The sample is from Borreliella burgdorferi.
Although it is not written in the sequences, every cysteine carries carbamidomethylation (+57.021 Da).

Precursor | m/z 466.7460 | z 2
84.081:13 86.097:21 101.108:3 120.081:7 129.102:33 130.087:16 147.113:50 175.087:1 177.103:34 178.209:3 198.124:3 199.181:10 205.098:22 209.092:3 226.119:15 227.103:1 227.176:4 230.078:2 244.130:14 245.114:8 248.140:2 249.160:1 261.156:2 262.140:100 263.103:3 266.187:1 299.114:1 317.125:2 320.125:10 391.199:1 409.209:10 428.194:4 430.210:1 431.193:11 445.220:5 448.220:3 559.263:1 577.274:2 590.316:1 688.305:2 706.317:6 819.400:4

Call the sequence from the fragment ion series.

For the precursor at m/z 466.7460 in charge state 2+, the neutral mass is 931.477 Da.

Beginning at water plus a proton (19.018), read the y ions from the C-terminus:
y1 147.113: +128.095 = K
y2 261.156: +114.043 = N
y4 577.274: +316.118 = perhaps C(+57.02) + R (order unknown)
y5 706.317: +129.043 = E
y6 819.400: +113.083 = L/I
From the end of the y ladder to the whole peptide (MH+): 113.08 = L/I

Combined: LLE<gap 316.118>NK. These steps give only the mass of each gap. Leu and Ile weigh the same, so both are written L.

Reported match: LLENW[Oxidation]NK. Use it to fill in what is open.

316.118 = NW[Oxidation] (calculated 316.117)
Peptide mass: 931.476 Da (calculated).

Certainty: 99%
Peak labels: y1+ = 147.113; y2+ = 261.156; y4+ = 577.274; y5+ = 706.317; y6+ = 819.400; b2+ = 227.176; y1-H2O+ = 129.102; y1-NH3+ = 130.087; y2-NH3+ = 244.130; y3-H2O+ = 445.220; y4-H2O+ = 559.263; y5-H2O+ = 688.305; a2+ = 199.181; imm K-NH3 = 84.081; imm L/I = 86.097; imm K = 101.108